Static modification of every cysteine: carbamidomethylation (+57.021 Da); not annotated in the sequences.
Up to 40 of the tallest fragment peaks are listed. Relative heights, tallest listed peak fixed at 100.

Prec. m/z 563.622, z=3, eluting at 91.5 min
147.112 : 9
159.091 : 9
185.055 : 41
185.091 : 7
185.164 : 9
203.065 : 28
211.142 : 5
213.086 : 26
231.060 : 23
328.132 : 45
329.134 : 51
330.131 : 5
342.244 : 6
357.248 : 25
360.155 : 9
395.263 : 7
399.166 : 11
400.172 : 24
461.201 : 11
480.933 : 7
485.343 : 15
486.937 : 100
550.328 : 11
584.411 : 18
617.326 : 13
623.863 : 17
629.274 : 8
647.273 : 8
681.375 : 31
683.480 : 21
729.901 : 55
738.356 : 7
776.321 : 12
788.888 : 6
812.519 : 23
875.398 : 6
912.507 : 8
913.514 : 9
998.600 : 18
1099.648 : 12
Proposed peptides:
  DDPDFTWEVVKPLK	confident, 99%
PTMs: none | Molecular formula: C79H117N17O24 | Explained intensity: 65% | Backbone bonds with an ion: 11 of 13 | Observed mass: 1687.844 Da
Peaks accounted for:
147.112 : 9 = y1
159.091 : 9 = Imm-W
185.055 : 41 = unknown
185.091 : 7 = DP-CO internal
185.164 : 9 = unknown
203.065 : 28 = a2
211.142 : 5 = PL internal
213.086 : 26 = DP internal
231.060 : 23 = b2
328.132 : 45 = unknown
329.134 : 51 = unknown
330.131 : 5 = unknown
342.244 : 6 = y6++
357.248 : 25 = y3
360.155 : 9 = PDF internal
395.263 : 7 = unknown
399.166 : 11 = unknown
400.172 : 24 = unknown
461.201 : 11 = PDFT internal
480.933 : 7 = unknown
485.343 : 15 = y4
486.937 : 100 = y12+++
550.328 : 11 = y9++
584.411 : 18 = y5
617.326 : 13 = unknown
623.863 : 17 = y10++
629.274 : 8 = unknown
647.273 : 8 = unknown
681.375 : 31 = y11++
683.480 : 21 = y6
729.901 : 55 = y12++
738.356 : 7 = unknown
776.321 : 12 = PDFTWE internal
788.888 : 6 = unknown
812.519 : 23 = y7
875.398 : 6 = unknown
912.507 : 8 = unknown
913.514 : 9 = unknown
998.600 : 18 = y8
1099.648 : 12 = y9

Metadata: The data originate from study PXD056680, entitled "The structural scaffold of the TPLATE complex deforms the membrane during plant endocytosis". The specimen is from Arabidopsis thaliana. Enzymatic digestion was performed using trypsin.